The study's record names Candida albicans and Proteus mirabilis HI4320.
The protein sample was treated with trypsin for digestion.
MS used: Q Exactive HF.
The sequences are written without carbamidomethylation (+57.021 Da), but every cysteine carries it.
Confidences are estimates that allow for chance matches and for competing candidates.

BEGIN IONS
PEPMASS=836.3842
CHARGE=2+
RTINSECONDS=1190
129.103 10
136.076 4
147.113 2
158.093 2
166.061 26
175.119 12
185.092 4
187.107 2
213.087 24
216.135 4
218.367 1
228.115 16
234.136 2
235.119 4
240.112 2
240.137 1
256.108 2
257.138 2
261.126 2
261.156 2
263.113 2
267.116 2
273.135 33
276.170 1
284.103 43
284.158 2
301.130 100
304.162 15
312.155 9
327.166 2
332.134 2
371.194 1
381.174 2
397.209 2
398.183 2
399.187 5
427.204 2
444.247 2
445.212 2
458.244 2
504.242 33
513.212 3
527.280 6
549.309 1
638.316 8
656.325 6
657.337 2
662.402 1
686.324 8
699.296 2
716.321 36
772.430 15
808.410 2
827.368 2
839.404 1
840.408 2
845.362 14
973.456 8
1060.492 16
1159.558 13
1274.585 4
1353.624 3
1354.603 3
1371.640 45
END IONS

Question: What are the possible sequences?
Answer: YHPDVSKEPDAEER (99%)

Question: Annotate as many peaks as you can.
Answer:
* 175.119 = y1
* 304.162 = y2
* 504.242 = y4
* 716.321 = y6
* 845.362 = y7
* 973.456 = y8
* 1060.492 = y9
* 1159.558 = y10
* 1274.585 = y11
* 1371.640 = y12
* 686.324 = y12²⁺
* 301.130 = b2
* 398.183 = b3
* 513.212 = b4
* 158.093 = y1-NH3
* 1353.624 = y12-H2O
* 1354.603 = y12-NH3
* 273.135 = a2
* 185.092 = PD-CO internal
* 187.107 = VS internal
* 213.087 = PD internal
* 216.135 = SK internal
* 235.119 = HP internal
* 312.155 = PDV internal
* 399.187 = PDVS internal
* 444.247 = VSKE internal
* 527.280 = PDVSK internal
* 656.325 = PDVSKE internal
* 136.076 = Imm-Y

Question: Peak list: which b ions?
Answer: b2, b3 and b4.